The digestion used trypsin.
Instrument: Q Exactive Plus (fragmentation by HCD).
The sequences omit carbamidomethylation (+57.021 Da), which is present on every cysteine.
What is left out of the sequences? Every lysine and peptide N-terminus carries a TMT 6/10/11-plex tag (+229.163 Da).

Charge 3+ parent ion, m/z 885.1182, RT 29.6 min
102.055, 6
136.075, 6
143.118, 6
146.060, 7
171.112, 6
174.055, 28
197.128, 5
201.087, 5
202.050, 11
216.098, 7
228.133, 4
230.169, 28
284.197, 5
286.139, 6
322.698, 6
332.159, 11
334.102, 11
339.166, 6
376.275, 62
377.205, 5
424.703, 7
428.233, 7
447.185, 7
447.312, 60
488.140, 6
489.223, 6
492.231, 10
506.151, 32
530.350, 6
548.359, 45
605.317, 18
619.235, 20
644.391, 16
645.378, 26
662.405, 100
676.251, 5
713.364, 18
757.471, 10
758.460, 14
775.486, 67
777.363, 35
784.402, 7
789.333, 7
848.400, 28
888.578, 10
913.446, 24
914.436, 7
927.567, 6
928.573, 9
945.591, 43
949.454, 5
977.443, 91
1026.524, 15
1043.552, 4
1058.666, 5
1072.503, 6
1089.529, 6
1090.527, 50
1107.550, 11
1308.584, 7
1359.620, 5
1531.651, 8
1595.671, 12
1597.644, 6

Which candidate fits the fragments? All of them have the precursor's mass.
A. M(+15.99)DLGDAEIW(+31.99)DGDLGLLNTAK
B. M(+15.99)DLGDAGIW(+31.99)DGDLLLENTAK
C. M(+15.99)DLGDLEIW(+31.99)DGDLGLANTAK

Option A.

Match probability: 90%
Labelled peaks: Imm-E 102.06; internal LG-CO 143.12; internal LG 171.11; internal AE 201.09; internal NT 216.10; internal LN 228.13; intact tag 230.17; internal LGL 284.20; internal DLG 286.14; y4-H2O++ 322.70; internal IW(+31.99) 332.16; internal W(+31.99)D 334.10; y1 376.28; b1 377.21; b2-CH4SO 428.23; internal IW(+31.99)D 447.19; y2 447.31; b2 492.23; internal W(+31.99)DGD 506.15; y3-H2O 530.35; y3 548.36; b3 605.32; y4-H2O 644.39; y4-NH3 645.38; y4 662.41; b5-CH4SO 713.36; y5-H2O 757.47; y5-NH3 758.46; y5 775.49; b5 777.36; b6-CH4SO 784.40; b6 848.40; y6 888.58; b7-CH4SO 913.45; y7-NH3 928.57; y7 945.59; a7 949.45; b7 977.44; b8-CH4SO 1026.52; y8 1058.67; b8 1090.53; b9 1308.58; b10-CH4SO 1359.62; b12 1595.67